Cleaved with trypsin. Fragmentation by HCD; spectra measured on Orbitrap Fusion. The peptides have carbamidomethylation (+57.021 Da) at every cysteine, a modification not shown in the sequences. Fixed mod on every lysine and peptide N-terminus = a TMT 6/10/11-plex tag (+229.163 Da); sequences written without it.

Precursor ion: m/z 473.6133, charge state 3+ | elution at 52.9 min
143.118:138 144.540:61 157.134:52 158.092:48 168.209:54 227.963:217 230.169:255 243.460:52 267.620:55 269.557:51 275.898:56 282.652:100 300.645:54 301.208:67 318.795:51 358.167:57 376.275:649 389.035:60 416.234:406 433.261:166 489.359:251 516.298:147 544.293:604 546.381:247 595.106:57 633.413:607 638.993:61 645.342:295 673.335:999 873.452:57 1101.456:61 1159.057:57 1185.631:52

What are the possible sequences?
ADQEISGLK [secure, 99%]

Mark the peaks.
- 673.335: b4
- 376.275: y1
- 633.413: y4
- 544.293: b3
- 416.234: b2
- 645.342: a4
- 230.169: intact tag
- 489.359: y2
- 546.381: y3
- 516.298: a3
- 301.208: b1
- 873.452: b6

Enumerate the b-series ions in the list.
b1, b2, b3, b4 and b6.

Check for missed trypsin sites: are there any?
The peptide contains none.